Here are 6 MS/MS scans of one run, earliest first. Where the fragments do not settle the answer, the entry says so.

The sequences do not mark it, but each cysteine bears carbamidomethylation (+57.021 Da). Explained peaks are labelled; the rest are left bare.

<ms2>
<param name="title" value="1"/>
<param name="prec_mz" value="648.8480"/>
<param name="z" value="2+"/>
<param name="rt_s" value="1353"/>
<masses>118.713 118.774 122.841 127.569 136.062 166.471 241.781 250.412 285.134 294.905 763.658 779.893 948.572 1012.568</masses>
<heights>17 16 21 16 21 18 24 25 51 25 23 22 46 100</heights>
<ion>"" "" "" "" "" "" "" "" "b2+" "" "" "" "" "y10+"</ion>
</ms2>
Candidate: FHPAM(ox)AAVAPIR
Est. probability: 60%
Other contenders: anything else, 40%

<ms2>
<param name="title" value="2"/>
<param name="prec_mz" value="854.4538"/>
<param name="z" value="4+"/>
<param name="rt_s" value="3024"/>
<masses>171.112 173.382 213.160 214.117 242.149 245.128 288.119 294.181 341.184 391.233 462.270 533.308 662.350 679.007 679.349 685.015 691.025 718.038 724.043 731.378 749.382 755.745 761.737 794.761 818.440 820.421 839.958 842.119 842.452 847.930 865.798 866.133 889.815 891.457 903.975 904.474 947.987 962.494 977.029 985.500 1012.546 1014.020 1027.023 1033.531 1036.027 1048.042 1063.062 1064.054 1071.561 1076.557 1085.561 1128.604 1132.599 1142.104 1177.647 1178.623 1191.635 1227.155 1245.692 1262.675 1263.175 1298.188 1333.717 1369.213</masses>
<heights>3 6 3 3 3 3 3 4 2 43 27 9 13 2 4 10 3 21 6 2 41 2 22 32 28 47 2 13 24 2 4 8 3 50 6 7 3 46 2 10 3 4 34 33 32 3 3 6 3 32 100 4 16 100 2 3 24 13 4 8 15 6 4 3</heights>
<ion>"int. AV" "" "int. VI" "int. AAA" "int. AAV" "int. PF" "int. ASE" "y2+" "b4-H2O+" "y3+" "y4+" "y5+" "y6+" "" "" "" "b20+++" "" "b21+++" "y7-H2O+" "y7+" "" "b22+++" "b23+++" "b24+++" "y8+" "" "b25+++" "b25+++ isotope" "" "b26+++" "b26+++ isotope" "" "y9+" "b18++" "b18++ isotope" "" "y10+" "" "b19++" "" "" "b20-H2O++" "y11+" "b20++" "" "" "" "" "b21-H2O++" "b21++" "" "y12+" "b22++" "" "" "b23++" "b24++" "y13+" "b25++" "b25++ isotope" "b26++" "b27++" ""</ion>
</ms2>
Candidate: GTSIAAVVDTLRDHGALEYTVIVAAAASEAAPFK
Est. probability: 90%
Other contenders: -
Modified residues: none | Elemental formula: C152H244N40O49 | Residues whose order the peaks leave open: G1-E18, F33-K34

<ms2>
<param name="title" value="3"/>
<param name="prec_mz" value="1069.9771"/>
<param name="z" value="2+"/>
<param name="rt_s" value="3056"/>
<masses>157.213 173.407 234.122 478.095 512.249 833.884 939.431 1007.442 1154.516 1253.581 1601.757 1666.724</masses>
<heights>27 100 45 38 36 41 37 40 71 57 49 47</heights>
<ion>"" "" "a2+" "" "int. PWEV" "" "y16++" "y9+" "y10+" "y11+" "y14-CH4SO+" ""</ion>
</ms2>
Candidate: NFPDPWEVFEEIGADAM(ox)R
Est. probability: 60%
Other contenders: anything else, 40%

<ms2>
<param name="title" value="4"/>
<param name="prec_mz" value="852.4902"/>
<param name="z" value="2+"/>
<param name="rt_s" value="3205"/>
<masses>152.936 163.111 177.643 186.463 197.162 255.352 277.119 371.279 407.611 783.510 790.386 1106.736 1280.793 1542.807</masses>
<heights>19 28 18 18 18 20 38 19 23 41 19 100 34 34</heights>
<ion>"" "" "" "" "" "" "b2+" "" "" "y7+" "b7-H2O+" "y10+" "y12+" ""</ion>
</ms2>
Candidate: EFFSSPLLALLTLPR
Est. probability: 90%
Other contenders: -
Modified residues: none | Elemental formula: C82H130N18O21 | Residues whose order the peaks leave open: E1-F2, P6-L8, A9-R15

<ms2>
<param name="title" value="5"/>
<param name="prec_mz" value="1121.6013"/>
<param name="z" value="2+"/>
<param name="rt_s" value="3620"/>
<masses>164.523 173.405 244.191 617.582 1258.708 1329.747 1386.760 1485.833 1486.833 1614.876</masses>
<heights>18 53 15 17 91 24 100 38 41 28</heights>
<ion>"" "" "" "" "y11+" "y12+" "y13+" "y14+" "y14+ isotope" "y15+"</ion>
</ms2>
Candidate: TNLGELEVGAPLNIEFDIIGK
Est. probability: 90%
Other contenders: -
Modified residues: none | Elemental formula: C101H164N24O33 | Residues whose order the peaks leave open: T1-L6, P11-K21

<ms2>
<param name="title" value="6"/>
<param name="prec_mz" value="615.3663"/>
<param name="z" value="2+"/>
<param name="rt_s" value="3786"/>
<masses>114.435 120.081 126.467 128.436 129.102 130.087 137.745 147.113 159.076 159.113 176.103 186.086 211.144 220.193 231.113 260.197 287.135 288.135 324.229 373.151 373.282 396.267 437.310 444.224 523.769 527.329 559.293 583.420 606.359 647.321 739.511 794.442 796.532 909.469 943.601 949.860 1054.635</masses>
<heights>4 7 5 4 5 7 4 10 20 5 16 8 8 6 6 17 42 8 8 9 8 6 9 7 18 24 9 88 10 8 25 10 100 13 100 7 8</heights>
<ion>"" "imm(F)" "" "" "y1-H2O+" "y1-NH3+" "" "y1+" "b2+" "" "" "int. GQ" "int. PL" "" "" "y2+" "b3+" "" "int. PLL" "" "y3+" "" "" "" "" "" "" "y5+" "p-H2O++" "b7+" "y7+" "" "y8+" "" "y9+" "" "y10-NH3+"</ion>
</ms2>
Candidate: TGQFGGVPLLLK
Est. probability: 99%
Other contenders: -
Modified residues: none | Elemental formula: C58H96N14O15 | Residues whose order the peaks leave open: T1-G2, G6-V7, P8-L9

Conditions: In terms of species, the sample is from Ferrimicrobium acidiphilum DSM 19497. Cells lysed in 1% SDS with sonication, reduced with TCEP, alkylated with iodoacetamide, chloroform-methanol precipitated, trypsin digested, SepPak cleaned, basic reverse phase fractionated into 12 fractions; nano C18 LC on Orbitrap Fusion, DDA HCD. Sample conditions: strain: DSM 19497; material: cells. The sample was digested using trypsin. Precursors were fragmented using HCD; instrument: Orbitrap Fusion.